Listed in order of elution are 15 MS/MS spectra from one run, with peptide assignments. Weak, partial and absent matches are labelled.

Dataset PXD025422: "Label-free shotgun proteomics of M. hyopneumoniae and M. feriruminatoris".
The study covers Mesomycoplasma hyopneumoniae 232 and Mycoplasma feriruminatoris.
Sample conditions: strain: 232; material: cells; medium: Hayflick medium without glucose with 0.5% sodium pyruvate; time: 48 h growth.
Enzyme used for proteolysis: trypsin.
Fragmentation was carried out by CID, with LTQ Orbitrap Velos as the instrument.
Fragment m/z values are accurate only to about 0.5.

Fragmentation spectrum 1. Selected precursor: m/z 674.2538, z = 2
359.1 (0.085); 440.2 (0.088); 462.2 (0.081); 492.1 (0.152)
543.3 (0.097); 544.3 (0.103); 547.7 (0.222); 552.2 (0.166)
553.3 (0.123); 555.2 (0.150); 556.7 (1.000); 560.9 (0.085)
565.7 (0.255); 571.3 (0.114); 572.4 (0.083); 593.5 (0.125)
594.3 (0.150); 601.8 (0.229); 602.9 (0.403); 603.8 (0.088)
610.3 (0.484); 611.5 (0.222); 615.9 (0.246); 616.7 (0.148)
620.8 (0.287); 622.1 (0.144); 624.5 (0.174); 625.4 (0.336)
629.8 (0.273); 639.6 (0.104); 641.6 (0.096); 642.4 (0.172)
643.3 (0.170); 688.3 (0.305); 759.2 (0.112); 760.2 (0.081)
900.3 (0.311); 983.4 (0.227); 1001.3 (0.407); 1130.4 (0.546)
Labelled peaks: nothing assigned
Interpretation: none found

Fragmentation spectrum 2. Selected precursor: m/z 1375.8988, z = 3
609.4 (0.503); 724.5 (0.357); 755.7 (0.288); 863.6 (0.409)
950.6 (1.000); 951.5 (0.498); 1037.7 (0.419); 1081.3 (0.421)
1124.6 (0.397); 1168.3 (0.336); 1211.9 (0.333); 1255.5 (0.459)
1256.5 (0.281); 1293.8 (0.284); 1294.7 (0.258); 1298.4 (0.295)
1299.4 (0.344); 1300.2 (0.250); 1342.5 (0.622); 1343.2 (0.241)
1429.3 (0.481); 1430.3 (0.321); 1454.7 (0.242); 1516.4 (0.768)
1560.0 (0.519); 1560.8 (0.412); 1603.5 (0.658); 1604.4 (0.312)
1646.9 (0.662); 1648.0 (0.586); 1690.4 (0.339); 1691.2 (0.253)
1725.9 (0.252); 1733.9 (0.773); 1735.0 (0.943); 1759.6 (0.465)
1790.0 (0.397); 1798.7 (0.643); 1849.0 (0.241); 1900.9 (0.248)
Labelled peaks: nothing assigned
Interpretation: no reliable match

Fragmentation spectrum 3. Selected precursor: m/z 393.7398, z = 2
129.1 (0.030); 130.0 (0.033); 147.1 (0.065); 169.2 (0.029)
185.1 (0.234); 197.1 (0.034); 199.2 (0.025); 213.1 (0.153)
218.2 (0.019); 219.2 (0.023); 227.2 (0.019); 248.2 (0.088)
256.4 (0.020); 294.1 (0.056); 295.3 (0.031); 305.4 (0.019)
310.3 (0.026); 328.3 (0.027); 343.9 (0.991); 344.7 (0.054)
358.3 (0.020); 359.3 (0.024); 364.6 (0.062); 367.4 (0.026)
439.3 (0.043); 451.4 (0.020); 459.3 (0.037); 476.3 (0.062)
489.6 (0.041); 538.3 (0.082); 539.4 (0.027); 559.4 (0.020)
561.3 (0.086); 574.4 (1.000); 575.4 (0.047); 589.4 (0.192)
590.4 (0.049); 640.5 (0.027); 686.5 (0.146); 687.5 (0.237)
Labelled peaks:
147.1  y1 +K
218.2  y2 +A
459.3  y4 +QI
574.4  y5 +D
687.5  y6 +L
213.1  b2 +VL
328.3  b3 +D
640.5  b6 +QIA
129.1  y1-H2O
130.0  y1-NH3
310.3  b3-H2O
439.3  b4-NH3
185.1  a2
575.4  y5 iso1
Interpretation: VLDQIAK (moderate, 70%)

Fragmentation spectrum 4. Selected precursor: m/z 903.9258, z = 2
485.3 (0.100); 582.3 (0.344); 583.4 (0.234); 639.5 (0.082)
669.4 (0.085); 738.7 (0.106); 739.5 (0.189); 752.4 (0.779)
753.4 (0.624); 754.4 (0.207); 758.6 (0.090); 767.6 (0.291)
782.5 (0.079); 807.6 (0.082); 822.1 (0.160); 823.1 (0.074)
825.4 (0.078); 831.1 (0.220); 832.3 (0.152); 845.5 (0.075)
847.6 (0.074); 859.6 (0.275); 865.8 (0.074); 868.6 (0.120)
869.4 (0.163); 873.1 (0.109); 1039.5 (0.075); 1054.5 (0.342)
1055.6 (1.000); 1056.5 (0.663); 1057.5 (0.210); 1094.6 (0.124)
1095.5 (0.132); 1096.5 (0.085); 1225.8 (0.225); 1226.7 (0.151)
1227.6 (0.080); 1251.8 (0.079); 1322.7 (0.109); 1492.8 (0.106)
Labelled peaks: nothing assigned
Interpretation: no reliable match

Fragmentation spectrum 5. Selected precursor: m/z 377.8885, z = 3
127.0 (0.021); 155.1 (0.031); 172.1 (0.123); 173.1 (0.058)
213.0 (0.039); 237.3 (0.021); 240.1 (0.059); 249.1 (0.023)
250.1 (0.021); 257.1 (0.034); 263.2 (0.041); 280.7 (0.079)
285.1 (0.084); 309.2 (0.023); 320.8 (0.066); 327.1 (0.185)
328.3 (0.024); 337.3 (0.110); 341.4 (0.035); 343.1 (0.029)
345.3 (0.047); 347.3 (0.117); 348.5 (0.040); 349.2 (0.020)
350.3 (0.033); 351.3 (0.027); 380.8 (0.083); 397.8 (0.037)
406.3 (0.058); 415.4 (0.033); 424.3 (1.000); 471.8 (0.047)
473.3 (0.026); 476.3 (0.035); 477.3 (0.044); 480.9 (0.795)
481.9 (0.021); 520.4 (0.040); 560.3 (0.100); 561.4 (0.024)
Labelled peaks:
473.3  y4
560.3  y5 +S
280.7  y5^2
337.3  y6^2 +I
380.8  y7^2 +S
424.3  y8^2 +S
480.9  y9^2 +L
172.1  b2 +GN
285.1  b3 +L
257.1  a3
561.4  y5 iso1
Interpretation: GNLSSISGLKR (high, 95%)
PTMs: none
Monoisotopic mass: 1130.6408 Da
Mass error: +2.6 ppm
Bonds covered: 6 of 10

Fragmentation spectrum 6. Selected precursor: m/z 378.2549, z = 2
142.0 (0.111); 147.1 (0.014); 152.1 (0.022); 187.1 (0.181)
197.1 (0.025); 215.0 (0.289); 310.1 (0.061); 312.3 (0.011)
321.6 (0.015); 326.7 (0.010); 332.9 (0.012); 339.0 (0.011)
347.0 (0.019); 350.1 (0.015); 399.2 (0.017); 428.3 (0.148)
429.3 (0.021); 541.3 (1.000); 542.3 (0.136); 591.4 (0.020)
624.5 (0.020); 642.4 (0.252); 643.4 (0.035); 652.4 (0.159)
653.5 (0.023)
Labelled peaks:
147.1  y1 +K
428.3  y4 +APL
541.3  y5 +L
642.4  y6 +T
215.0  b2 +IT
399.2  b4 +LA
197.1  b2-H2O
310.1  b3-H2O
591.4  b6-H2O
187.1  a2
429.3  y4 iso1
542.3  y5 iso1
643.4  y6 iso1
Interpretation: ITLAPLK (high, 85%)
PTMs: none
Monoisotopic mass: 754.4953 Da
Mass error: -0.0 ppm
Bonds covered: 5 of 6

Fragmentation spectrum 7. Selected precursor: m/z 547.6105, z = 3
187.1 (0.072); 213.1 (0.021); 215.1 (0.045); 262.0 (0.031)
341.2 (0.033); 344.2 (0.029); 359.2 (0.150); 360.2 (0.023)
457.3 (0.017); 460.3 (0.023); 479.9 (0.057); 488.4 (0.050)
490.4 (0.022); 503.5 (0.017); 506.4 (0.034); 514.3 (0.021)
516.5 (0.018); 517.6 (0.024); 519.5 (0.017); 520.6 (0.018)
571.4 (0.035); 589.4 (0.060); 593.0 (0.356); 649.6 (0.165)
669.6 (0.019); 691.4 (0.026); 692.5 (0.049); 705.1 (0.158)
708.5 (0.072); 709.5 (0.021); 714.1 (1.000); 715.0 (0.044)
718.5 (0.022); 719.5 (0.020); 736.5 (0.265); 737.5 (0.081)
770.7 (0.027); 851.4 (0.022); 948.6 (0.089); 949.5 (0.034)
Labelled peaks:
262.0  y2 +DK
359.2  y3 +P
479.9  y8^2
593.0  y10^2 +PE
649.6  y11^2 +I
714.1  y12^2 +E
770.7  y13^2 +L
215.1  b2 +TL
344.2  b3 +E
457.3  b4 +I
341.2  y3-H2O
187.1  a2
705.1  y12-H2O^2 or y12-NH3^2
360.2  y3 iso1
Interpretation: TLEIPEMPDKQPDK (high, 95%)
PTMs: none
Monoisotopic mass: 1639.8127 Da
Mass error: -1.9 ppm
Bonds covered: 7 of 13

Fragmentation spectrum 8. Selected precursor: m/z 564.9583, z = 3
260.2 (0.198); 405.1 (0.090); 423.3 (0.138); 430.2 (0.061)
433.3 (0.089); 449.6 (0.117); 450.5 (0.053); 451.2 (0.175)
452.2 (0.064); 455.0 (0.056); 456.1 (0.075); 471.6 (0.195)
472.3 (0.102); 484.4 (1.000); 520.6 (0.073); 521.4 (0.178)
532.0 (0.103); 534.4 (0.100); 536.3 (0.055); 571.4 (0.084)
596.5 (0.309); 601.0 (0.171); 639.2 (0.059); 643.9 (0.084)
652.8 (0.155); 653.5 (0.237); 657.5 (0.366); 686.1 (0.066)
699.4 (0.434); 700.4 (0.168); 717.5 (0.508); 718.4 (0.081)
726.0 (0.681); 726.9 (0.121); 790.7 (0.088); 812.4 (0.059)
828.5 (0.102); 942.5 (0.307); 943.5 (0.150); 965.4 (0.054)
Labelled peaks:
260.2  y2 +IK
653.5  y5 +TYE
601.0  y9^2
657.5  y10^2 +L
726.0  y11^2 +H
484.4  y11^3
790.7  y12^2 +E
520.6  b8^2
571.4  b9^2 +T
652.8  b10^2 +Y
717.5  b11^2 +E
643.9  b10-H2O^2
534.4  y4-H2O or y8-H2O^2
Interpretation: LEHLDRFETYEIK (very high, 99%)
PTMs: none
Monoisotopic mass: 1691.8519 Da
Mass error: +0.7 ppm
Bonds covered: 8 of 12

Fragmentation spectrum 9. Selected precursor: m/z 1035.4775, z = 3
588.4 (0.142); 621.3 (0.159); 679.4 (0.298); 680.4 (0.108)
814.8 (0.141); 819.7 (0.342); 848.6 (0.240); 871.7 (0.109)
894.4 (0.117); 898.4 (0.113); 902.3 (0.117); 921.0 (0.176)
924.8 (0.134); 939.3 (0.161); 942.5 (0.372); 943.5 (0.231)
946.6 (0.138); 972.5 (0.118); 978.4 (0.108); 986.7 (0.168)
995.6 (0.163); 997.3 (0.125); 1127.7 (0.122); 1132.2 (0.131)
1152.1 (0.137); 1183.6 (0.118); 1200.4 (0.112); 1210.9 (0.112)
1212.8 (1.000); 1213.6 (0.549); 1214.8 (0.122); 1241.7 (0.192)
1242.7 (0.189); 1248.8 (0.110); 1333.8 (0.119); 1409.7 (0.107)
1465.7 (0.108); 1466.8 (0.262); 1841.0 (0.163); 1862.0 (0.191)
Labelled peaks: nothing assigned
Interpretation: none found

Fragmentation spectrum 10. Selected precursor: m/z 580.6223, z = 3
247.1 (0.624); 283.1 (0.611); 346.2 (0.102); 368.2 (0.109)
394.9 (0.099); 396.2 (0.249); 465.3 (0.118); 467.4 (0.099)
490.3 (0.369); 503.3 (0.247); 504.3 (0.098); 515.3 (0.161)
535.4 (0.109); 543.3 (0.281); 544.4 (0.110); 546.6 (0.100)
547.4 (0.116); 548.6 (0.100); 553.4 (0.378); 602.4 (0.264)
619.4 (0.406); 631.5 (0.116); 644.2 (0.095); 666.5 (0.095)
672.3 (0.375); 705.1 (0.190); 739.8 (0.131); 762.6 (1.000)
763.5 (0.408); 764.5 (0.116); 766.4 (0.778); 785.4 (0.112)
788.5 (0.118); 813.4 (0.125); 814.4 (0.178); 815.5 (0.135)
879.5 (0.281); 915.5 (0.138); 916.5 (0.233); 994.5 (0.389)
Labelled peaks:
503.3  y4
602.4  y5 +V
788.5  y6 +W
394.9  y6^2
553.4  y9^2 +DSD
619.4  b10^2
739.8  b12^2 +QI
504.3  y4 iso1
Interpretation: KYELTDSDWVQIDK (moderate, 70%)

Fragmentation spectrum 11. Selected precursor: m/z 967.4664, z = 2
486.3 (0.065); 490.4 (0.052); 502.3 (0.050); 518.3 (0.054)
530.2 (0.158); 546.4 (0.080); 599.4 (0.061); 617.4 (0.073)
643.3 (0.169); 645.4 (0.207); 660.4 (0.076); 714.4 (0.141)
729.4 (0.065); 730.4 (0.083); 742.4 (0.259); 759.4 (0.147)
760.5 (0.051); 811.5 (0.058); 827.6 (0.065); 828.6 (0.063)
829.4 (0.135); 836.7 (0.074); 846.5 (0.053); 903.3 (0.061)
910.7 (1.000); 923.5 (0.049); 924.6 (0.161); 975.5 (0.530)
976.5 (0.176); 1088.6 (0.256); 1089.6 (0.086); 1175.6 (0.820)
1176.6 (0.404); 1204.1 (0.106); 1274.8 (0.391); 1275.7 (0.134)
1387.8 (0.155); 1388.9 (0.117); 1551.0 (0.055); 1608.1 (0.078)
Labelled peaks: nothing assigned
Interpretation: no reliable match

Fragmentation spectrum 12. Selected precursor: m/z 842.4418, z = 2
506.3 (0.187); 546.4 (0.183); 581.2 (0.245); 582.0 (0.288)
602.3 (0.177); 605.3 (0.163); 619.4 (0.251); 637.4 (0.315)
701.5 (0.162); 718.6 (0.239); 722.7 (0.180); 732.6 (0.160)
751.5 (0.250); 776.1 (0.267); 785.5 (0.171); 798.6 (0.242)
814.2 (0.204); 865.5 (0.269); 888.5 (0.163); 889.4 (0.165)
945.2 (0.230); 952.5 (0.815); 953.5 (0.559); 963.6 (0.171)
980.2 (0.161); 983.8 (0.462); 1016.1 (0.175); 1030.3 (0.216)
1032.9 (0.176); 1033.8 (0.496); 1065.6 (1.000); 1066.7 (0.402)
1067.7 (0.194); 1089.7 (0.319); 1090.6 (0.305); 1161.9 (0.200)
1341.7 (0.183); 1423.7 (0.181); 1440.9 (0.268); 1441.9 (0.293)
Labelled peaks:
751.5  y6
865.5  y7 +N
952.5  y8 +S
1065.6  y9 +L
506.3  b4
619.4  b5 +I
1341.7  b11
1440.9  b12 +V
602.3  b5-NH3
1423.7  b12-NH3
953.5  y8 iso1
1066.7  y9 iso1
1441.9  b12 iso1
Interpretation: IDYNILSNFNFVPK (very high, 99%)
PTMs: none
Monoisotopic mass: 1682.8668 Da
Mass error: +1.3 ppm
Bonds covered: 7 of 13

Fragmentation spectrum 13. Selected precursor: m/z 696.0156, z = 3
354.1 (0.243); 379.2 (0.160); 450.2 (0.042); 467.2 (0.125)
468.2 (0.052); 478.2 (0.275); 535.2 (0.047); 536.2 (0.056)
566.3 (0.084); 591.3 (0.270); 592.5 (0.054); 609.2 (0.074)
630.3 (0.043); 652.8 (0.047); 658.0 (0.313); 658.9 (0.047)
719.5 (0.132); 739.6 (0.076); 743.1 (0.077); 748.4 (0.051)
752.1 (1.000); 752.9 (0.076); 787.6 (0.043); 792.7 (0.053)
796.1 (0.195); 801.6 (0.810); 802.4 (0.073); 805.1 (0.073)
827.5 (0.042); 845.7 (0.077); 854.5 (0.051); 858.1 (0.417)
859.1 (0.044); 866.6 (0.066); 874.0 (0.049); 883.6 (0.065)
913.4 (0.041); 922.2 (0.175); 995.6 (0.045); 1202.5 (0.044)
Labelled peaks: nothing assigned
Interpretation: not identified

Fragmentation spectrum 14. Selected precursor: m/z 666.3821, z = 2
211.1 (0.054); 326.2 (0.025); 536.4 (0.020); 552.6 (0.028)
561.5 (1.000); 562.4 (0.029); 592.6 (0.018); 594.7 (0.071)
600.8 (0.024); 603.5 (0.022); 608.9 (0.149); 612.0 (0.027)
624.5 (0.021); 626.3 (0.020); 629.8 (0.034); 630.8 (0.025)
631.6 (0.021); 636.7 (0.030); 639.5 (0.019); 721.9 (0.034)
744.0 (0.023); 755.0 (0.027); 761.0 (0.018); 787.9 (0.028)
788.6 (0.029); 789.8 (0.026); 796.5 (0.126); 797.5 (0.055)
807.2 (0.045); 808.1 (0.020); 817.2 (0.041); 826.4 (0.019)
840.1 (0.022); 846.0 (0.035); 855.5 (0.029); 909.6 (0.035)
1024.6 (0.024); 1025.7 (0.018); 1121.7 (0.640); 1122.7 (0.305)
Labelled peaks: nothing assigned
Interpretation: no peptide assigned

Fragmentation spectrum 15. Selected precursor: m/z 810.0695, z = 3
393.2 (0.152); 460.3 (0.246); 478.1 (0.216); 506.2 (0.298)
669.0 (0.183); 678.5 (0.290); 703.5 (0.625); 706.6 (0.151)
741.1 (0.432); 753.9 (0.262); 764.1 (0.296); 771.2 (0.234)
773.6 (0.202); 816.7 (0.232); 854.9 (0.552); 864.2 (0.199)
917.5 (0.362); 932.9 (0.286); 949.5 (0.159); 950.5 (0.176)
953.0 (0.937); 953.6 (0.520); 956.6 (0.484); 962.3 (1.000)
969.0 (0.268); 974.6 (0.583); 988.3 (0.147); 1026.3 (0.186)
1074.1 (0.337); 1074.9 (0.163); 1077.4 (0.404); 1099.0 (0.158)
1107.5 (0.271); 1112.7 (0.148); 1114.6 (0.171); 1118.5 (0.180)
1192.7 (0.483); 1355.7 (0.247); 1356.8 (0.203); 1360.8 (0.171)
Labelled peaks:
460.3  y4
703.5  y6 +DQ
816.7  y7 +I
917.5  y8 +T
974.6  y9 +G
962.3  y17^2
393.2  b3 +YDN
506.2  b4 +I
1192.7  b10
1355.7  b11 +Y
678.5  b11^2
1077.4  b19^2
854.9  b15-H2O^2
1356.8  b11 iso1
Interpretation: YDNIPEEAFLYVGTIDQALEK (very high, 99%)
PTMs: none
Monoisotopic mass: 2427.1846 Da
Mass error: +0.9 ppm
Bonds covered: 10 of 20